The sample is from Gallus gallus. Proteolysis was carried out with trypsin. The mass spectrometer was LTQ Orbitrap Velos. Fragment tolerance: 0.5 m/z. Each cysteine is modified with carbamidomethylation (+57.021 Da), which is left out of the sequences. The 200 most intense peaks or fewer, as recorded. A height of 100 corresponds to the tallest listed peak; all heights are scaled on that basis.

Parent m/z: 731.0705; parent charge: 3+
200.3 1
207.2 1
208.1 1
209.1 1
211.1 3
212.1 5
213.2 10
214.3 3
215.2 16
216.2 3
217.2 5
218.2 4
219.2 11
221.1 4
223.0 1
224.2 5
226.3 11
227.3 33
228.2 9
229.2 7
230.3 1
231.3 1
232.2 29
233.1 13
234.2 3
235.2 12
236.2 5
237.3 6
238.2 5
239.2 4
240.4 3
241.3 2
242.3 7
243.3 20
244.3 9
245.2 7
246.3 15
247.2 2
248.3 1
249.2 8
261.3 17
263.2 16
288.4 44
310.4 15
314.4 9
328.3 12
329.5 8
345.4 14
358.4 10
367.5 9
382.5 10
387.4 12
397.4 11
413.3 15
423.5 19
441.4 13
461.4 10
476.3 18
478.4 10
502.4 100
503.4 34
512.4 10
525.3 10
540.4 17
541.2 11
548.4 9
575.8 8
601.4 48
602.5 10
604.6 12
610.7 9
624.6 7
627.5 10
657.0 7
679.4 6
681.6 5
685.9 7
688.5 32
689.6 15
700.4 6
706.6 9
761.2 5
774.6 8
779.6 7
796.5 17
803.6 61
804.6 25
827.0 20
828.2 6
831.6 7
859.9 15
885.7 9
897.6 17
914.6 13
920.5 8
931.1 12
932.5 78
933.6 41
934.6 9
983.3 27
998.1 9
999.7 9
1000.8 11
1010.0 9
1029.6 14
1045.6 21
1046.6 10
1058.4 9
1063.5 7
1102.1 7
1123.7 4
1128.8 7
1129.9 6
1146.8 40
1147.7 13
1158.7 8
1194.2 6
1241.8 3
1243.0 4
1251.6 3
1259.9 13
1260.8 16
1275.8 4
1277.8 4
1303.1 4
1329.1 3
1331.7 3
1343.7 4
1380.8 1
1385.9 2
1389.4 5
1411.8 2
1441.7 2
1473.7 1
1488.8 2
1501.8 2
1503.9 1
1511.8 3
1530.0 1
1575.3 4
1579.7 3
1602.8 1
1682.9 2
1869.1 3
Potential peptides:
* LLTLVSTRDFIEDSVDVLR 0.99
Mods: none | Chemical formula: C97H163N25O32 | Calculated mass: 2190.1896 Da | Mass error: +0.0 ppm | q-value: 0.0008 | Order not shown by the fragments: T7-D9, L18-R19
What each peak is:
227.3 b2+
288.4 y2+
314.4 b6++
328.3 b3+
387.4 y3+
423.5 b4-H2O+
441.4 b4+
502.4 y4+
503.4 y4+ isotope
540.4 b5+
601.4 y5+
602.5 y5+ isotope
627.5 b6+
688.5 y6+
689.6 y6+ isotope
803.6 y7+
804.6 y7+ isotope
914.6 y8-H2O+
932.5 y8+
933.6 y8+ isotope
983.3 y17++
999.7 b9+
1045.6 y9+
1046.6 y9+ isotope
1128.8 b10-H2O+
1129.9 b10-H2O+ isotope
1146.8 b10+
1147.7 b10+ isotope
1241.8 b11-H2O+
1259.9 b11+
1503.9 b13+